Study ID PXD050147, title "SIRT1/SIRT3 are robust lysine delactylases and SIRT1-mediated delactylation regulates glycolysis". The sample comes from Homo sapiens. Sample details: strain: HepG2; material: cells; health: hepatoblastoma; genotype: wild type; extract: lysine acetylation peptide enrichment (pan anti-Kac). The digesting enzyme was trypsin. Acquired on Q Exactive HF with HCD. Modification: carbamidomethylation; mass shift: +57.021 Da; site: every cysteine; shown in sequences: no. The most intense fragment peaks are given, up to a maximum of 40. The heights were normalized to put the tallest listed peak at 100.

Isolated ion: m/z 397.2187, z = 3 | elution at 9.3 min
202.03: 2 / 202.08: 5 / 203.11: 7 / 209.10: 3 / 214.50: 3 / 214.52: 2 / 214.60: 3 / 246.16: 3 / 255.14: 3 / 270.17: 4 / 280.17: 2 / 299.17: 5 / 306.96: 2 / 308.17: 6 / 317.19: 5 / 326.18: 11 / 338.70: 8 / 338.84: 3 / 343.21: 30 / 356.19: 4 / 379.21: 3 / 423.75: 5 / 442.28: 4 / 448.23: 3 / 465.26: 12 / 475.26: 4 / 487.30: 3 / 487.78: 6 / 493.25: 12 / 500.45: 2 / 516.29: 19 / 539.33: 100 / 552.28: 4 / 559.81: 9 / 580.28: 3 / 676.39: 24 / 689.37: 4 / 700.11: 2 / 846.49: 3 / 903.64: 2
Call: ASGGAK[+42.0106]HPVPAR
P(correct): 99%
Modifications: acetylation on K6
Formula: C51H84N18O15
Protein match: Putative RNA-binding protein 15B (RBM15B, Q8NDT2)
Residues: 41-52
Order not shown by the fragments: G4-A5, A11-R12
Matched peaks: internal SGG = 202.08, y2 = 246.16, y5++ = 270.17, internal K[+42.0106]H-CO = 280.17, internal GAK[+42.0106] = 299.17, internal K[+42.0106]H = 308.17, y3-NH3 = 326.18, y6++ = 338.70, y3 = 343.21, internal GGAK[+42.0106] = 356.19, internal AK[+42.0106]H = 379.21, y7++ = 423.75, y4 = 442.28, y9++ = 487.78, y10++ = 516.29, y5 = 539.33, y11++ = 559.81, y6 = 676.39, y7 = 846.49